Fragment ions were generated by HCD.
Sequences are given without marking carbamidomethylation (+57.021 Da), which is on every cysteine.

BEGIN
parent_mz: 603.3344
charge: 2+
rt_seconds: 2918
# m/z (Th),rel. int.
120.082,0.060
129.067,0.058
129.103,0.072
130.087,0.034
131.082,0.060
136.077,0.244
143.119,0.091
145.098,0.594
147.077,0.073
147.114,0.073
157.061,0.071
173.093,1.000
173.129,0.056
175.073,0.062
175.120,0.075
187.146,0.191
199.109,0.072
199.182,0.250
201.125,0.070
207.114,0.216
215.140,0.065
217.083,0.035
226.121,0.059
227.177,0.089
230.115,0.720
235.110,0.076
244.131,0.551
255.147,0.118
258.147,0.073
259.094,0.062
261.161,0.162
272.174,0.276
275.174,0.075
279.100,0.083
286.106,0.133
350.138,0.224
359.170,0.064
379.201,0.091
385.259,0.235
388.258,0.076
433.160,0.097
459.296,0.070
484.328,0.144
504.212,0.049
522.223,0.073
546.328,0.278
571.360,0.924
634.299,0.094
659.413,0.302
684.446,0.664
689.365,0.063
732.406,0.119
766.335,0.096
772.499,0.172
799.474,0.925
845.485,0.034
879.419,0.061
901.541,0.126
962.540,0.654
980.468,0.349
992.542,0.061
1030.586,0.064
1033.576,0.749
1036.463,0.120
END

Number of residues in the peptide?
11 residues long.

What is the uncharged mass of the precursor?
1204.654 Da, where the mass equals 2 times (m/z − 1.00728).

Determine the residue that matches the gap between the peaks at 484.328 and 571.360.
Observed 87.032, residue mass 87.032, matched to serine (S).

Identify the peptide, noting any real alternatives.
  TAAYDISVLPR | 99%

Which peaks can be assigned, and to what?
173.093 is b2 | 799.474 is y7 | 571.360 is y5 | 1033.576 is y9 | 684.446 is y6 | 962.540 is y8 | 145.098 is a2 | 244.131 is b3 | 272.174 is y2 | 136.077 is Y immonium | 385.259 is y3 | 350.138 is internal AYD | 207.114 is internal AY-CO | 484.328 is y4 | 255.147 is y2-NH3 | 279.100 is internal YD | 235.110 is internal AY | 175.120 is y1 | 522.223 is b5 | 201.125 is internal IS | 226.121 is b3-H2O | 173.129 is internal IS-CO | 504.212 is b5-H2O

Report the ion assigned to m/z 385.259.
The signal at m/z 385.259 corresponds to y3, namely the last 3 residues (LPR), charge 1+.

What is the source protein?
Homeobox protein aristaless-like 3 (ALX3, O95076), residues 225 to 235.

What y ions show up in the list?
y1, y2, y3, y4, y5, y6, y7, y8 and y9.